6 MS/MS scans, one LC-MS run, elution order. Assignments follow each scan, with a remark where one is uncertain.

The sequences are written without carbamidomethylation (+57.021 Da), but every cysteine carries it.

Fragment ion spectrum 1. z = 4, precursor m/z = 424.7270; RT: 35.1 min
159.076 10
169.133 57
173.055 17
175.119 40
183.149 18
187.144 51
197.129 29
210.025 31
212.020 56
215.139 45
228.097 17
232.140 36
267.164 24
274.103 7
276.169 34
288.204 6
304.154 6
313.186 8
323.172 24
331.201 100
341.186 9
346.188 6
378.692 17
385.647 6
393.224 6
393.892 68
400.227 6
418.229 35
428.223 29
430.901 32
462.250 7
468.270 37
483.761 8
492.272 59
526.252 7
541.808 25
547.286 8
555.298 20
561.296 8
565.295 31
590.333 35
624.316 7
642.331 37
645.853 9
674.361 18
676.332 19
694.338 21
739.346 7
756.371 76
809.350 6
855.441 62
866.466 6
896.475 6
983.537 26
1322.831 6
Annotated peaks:
| m/z | ion |
|---|---|
| 175.119 | y1 |
| 232.140 | y2 |
| 468.270 | y4 |
| 555.298 | y5 |
| 642.331 | y6 |
| 756.371 | y7 |
| 378.692 | y7^2 |
| 855.441 | y8 |
| 428.223 | y8^2 |
| 983.537 | y9 |
| 492.272 | y9^2 |
| 541.808 | y10^2 |
| 590.333 | y11^2 |
| 393.892 | y11^3 |
| 173.055 | b2 |
| 274.103 | b3 |
| 624.316 | y6-18 |
| 739.346 | y7-17 |
| 483.761 | y9-17^2 |
| 645.853 | y12-18^2 |
| 694.338 | b7-18 |
| 159.076 | GT internal |
| 169.133 | PV-28 internal |
| 187.144 | TL-28 internal |
| 197.129 | PV internal |
| 215.139 | TL internal |
Suggested sequence: DGTLEPVKVNSSHVGR with an M+1 precursor - 99%
Calculated mass: 1693.8747 Da
Intensity explained: 61%
Cleavages seen: 12 of 15
Order not shown by the fragments: D1-G2, L4-E5, H13-V14

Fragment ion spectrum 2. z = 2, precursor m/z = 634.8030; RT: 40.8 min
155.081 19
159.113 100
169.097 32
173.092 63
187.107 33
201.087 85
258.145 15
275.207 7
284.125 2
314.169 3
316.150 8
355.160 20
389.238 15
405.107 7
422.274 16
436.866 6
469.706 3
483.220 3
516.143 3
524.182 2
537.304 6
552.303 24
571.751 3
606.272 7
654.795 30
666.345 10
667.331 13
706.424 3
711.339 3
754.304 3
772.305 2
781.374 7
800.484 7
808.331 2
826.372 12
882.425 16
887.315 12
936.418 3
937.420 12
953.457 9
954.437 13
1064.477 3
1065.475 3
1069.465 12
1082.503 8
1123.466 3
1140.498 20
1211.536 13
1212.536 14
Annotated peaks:
| m/z | ion |
|---|---|
| 389.238 | y3 |
| 552.303 | y4 |
| 666.345 | y5 |
| 781.374 | y6 |
| 882.425 | y7 |
| 953.457 | y8 |
| 1082.503 | y9 |
| 187.107 | b2 |
| 316.150 | b3 |
| 258.145 | y2-18 |
| 1064.477 | y9-18 |
| 1065.475 | y9-17 |
| 169.097 | b2-18 |
| 159.113 | a2 |
Suggested sequence: SVEATN(+0.98)NYLEK - 60% or SVEATNN(+0.98)YLEK - 35%

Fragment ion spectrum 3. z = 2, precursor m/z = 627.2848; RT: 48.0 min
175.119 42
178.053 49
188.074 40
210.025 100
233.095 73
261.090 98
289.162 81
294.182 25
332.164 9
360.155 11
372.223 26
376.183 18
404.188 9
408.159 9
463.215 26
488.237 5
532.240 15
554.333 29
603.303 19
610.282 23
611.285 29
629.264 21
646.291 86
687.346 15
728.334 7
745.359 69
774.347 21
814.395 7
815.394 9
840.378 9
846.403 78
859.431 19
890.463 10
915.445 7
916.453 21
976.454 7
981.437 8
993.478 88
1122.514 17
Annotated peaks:
| m/z | ion |
|---|---|
| 175.119 | y1 |
| 289.162 | y2 |
| 404.188 | y3 |
| 646.291 | y5 |
| 745.359 | y6 |
| 846.403 | y7 |
| 993.478 | y8 |
| 1122.514 | y9 |
| 261.090 | b2 |
| 408.159 | b3 |
| 629.264 | y5-17 |
| 728.334 | y6-17 |
| 976.454 | y8-17 |
| 488.237 | y8-18^2 |
| 233.095 | a2 |
Suggested sequence: MEFTVNQN(+0.98)NR - 80% or MEFTVNQNN(+0.98)R - 15%

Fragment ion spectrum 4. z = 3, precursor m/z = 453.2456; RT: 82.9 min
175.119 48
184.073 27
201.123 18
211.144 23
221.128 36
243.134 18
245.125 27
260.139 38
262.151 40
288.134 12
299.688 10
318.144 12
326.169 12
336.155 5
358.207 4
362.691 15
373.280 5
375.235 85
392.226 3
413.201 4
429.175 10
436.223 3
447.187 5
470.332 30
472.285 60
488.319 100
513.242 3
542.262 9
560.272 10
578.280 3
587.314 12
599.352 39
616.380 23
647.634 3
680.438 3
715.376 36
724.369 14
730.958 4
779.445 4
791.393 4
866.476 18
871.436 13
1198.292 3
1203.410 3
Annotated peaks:
| m/z | ion |
|---|---|
| 175.119 | y1 |
| 262.151 | y2 |
| 375.235 | y3 |
| 488.319 | y4 |
| 616.380 | y5 |
| 779.445 | y6 |
| 866.476 | y7 |
| 243.134 | b2 |
| 578.280 | b5 |
| 245.125 | y2-17 |
| 358.207 | y3-17 |
| 599.352 | y5-17 |
| 299.688 | y5-18^2 |
| 326.169 | b3-18 |
| 560.272 | b5-18 |
| 201.123 | IS internal |
| 318.144 | TFS-18 internal |
| 336.155 | TFS internal |
Suggested sequence: IETFSYQIISR with an M+1 precursor - 99%
Calculated mass: 1355.7085 Da
Intensity explained: 56%
Cleavages seen: 8 of 10
Organism: Salmo salar
Order not shown by the fragments: I1-E2, T3-F4

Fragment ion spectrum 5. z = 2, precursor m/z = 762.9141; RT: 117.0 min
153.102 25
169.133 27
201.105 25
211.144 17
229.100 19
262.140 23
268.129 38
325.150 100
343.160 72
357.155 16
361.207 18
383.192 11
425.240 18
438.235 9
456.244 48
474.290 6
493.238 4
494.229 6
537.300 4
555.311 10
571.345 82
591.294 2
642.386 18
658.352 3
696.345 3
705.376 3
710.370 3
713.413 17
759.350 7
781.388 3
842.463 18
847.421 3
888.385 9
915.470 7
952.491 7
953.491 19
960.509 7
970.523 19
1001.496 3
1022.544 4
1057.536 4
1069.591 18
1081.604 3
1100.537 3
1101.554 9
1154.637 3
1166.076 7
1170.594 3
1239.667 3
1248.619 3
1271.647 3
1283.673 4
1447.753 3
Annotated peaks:
| m/z | ion |
|---|---|
| 262.140 | y2 |
| 361.207 | y3 |
| 474.290 | y4 |
| 571.345 | y5 |
| 642.386 | y6 |
| 713.413 | y7 |
| 842.463 | y8 |
| 970.523 | y9 |
| 1069.591 | y10 |
| 343.160 | b4 |
| 456.244 | b5 |
| 555.311 | b6 |
| 953.491 | y9-17 |
| 268.129 | b3-18 |
| 325.150 | b4-18 |
| 438.235 | b5-18 |
| 537.300 | b6-18 |
| 211.144 | PL internal |
| 425.240 | PLVD internal |
Suggested sequence: (+27.99)-IGSGLVQEAAPLVDK - 90%
Calculated mass: 1523.8195 Da
Intensity explained: 70%
Cleavages seen: 10 of 14
Order not shown by the fragments: I1-G4, D14-K15

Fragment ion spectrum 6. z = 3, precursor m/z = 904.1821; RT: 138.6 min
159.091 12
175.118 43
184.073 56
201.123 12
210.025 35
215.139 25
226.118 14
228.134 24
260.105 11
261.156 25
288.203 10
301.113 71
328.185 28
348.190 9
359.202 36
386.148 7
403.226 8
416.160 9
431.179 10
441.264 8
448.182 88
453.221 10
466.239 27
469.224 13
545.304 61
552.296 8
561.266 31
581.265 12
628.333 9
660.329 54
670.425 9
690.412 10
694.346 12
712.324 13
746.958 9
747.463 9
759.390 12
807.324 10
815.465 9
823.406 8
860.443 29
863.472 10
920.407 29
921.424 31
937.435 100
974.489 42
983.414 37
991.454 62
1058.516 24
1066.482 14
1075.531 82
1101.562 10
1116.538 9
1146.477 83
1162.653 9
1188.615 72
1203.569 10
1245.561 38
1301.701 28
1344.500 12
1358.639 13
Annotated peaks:
| m/z | ion |
|---|---|
| 175.118 | y1 |
| 359.202 | y3 |
| 545.304 | y5 |
| 660.329 | y6 |
| 759.390 | y7 |
| 860.443 | y8 |
| 974.489 | y9 |
| 1075.531 | y10 |
| 1188.615 | y11 |
| 1301.701 | y12 |
| 328.185 | b3 |
| 441.264 | b4 |
| 1058.516 | y10-17 |
| 815.465 | b7-18 |
| 348.190 | FSI internal |
Suggested sequence: VDLLKTYKVFSIIITNTVDSVPSR with an M+2 precursor - 99%
Calculated mass: 2707.5160 Da
Intensity explained: 33%
Cleavages seen: 12 of 23
Order not shown by the fragments: V1-L3, K5-I12, S20-V21, P22-S23

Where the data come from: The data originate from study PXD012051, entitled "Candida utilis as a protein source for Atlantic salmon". The sample originates from Salmo salar. The protease here was trypsin. The spectra were recorded on Q Exactive.